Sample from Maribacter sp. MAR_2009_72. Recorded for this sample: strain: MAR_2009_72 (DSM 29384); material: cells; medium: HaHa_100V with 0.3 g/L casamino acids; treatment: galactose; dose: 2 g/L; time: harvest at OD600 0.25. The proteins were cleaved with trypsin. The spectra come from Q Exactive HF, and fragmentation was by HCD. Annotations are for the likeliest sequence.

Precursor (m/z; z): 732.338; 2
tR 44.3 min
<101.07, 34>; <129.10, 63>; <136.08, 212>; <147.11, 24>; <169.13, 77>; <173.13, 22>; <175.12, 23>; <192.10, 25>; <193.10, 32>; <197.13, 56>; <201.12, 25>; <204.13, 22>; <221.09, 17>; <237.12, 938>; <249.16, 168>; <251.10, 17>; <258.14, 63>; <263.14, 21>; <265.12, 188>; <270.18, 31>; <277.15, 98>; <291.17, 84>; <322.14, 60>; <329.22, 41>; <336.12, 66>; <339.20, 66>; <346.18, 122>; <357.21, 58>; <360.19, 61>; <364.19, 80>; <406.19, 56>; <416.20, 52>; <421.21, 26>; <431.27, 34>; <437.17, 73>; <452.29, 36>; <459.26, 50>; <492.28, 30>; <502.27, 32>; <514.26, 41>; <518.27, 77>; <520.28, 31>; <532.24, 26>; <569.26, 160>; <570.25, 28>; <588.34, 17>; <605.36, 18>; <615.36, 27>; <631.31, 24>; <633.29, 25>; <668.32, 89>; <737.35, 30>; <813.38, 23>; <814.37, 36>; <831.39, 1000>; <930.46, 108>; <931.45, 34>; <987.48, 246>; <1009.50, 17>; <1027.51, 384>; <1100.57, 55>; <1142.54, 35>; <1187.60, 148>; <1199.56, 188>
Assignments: 147.11 is y1 +K | 204.13 is y2 +G | 291.17 is y3 +S | 406.19 is y4 +D | 569.26 is y5 +Y | 668.32 is y6 +V | 831.39 is y7 +Y | 416.20 is y7^2 | 930.46 is y8 +V | 1027.51 is y9 +P | 514.26 is y9^2 | 1142.54 is y10 +D | 1199.56 is y11 +G | 265.12 is b2 +TY | 322.14 is b3 +G | 437.17 is b4 +D | 633.29 is b6 +PV | 129.10 is y1-H2O | 813.38 is y7-H2O | 814.37 is y7-NH3 | 1009.50 is y9-H2O | 237.12 is a2 | 169.13 is internal-PV-CO | 193.10 is internal-YG-CO | 197.13 is internal-PV | 221.09 is internal-YG | 263.14 is internal-VY | 336.12 is internal-YGD | 360.19 is internal-PVY | 459.26 is internal-PVYV | 737.35 is internal-PVYVYD | 136.08 is immonium Y
Assignment: TYGDPVYVYDSGK
P(correct): 0.99
Bond coverage: 11 of 12 | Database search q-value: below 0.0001 | Residues whose order the peaks leave open: T1-Y2
Likely interfering peptide: IYSLGVPTDQTNR/2 at m/z 732.38, with 175.12 is y1 | 277.15 is b2 | 364.19 is b3 | 518.27 is y4 | 987.48 is y9 | 1100.57 is y10 | 1187.60 is y11